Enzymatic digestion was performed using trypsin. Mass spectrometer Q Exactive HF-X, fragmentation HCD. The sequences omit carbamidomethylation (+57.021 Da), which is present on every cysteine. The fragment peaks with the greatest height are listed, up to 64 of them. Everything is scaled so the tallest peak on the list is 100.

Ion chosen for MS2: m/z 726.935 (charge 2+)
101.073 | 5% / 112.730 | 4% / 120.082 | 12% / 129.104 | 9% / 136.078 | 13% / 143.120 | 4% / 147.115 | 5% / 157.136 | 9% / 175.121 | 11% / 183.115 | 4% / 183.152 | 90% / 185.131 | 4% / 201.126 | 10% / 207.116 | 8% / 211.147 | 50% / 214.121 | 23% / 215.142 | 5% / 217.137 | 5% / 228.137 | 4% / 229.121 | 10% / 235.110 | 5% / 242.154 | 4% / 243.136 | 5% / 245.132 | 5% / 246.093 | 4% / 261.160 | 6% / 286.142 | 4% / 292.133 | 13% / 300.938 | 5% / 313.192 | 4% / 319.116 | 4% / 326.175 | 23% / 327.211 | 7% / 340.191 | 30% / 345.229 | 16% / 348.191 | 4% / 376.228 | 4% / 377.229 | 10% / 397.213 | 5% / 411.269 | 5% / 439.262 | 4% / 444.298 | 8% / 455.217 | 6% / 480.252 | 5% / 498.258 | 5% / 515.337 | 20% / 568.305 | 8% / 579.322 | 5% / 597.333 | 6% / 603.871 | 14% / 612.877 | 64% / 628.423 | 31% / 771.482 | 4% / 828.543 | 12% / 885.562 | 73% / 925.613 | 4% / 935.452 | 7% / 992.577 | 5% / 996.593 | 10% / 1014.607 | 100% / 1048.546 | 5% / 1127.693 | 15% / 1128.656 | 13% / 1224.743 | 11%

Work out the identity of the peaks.
175.121 y1 +R
345.229 y3 +GL
444.298 y4 +V
515.337 y5 +A
628.423 y6 +I
828.543 y8 +TV
885.562 y9 +G
1014.607 y10 +E
1127.693 y11 +I
1224.743 y12 +P
612.877 y12++
229.121 b2 +LD
326.175 b3 +P
439.262 b4 +I
568.305 b5 +E
996.593 y10-H2O
603.871 y12-H2O++
201.126 a2
411.269 a4
157.136 internal IA-CO
183.152 internal PI-CO
185.131 internal IA
211.147 internal PI
215.142 internal IE-CO
228.137 internal AVG
243.136 internal IE
340.191 internal PIE
397.213 internal PIEG
455.217 internal DPIE
597.333 internal PIEGTV

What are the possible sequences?
LDPIEGTVIAVGLR (secure)